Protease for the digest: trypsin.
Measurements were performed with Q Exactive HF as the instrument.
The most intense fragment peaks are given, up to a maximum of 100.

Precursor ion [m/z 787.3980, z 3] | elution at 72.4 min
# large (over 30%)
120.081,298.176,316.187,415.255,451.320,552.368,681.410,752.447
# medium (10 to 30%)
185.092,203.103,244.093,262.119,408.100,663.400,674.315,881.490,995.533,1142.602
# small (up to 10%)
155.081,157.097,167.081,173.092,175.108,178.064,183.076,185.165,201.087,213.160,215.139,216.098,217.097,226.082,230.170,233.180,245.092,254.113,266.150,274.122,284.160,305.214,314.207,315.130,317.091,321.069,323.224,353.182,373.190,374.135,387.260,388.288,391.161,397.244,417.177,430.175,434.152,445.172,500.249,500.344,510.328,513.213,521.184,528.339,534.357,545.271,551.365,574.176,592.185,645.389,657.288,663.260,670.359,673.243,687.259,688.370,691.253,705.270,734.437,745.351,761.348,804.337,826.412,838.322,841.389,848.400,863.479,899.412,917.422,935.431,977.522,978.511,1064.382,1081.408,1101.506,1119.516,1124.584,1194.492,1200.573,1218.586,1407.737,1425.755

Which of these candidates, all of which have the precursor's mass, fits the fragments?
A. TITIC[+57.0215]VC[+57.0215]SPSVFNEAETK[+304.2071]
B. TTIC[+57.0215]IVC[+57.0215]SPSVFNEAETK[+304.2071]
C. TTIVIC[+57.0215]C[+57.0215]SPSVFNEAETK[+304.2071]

Selected: C, TTIVIC[+57.0215]C[+57.0215]SPSVFNEAETK[+304.2071].

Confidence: high
What each peak is: y1 = 451.320, y2 = 552.368, y3 = 681.410, y4 = 752.447, y5 = 881.490, y6 = 995.533, y7 = 1142.602, y10 = 1425.755, b2 = 203.103, b3 = 316.187, b4 = 415.255, b5 = 528.339, b6 = 688.370, b7 = 848.400, b8 = 935.431, b10 = 1119.516, b11 = 1218.586, y2-H2O = 534.357, y3-H2O = 663.400, y4-H2O = 734.437, y5-H2O = 863.479, y6-H2O = 977.522, y6-NH3 = 978.511, y7-H2O = 1124.584, y10-H2O = 1407.737, b2-H2O = 185.092, b3-H2O = 298.176, b4-H2O = 397.244, b5-H2O = 510.328, b6-H2O = 670.359, b8-H2O = 917.422, b10-H2O = 1101.506, b11-H2O = 1200.573, a2 = 175.108, a4 = 387.260, a5 = 500.344, int EA-CO = 173.092, int EA-H2O = 183.076, int IV-CO = 185.165, int EA = 201.087, int IV = 213.160, int TI = 215.139, int NE-CO = 216.098, int NE-H2O = 226.082, int NE = 244.093, int FN = 262.119, int PSV-H2O = 266.150, int IC[+57.0215] = 274.122, int PSV = 284.160, int TIV = 314.207, int NEA = 315.130, int C[+57.0215]C[+57.0215] = 321.069, int VIC[+57.0215] = 373.190, int FNE = 391.161, int C[+57.0215]C[+57.0215]S = 408.100, int IC[+57.0215]C[+57.0215] = 434.152, int IC[+57.0215]C[+57.0215]S = 521.184, int PSVFN = 545.271, int PSVFNE = 674.315, imm F = 120.081, intact tag = 305.214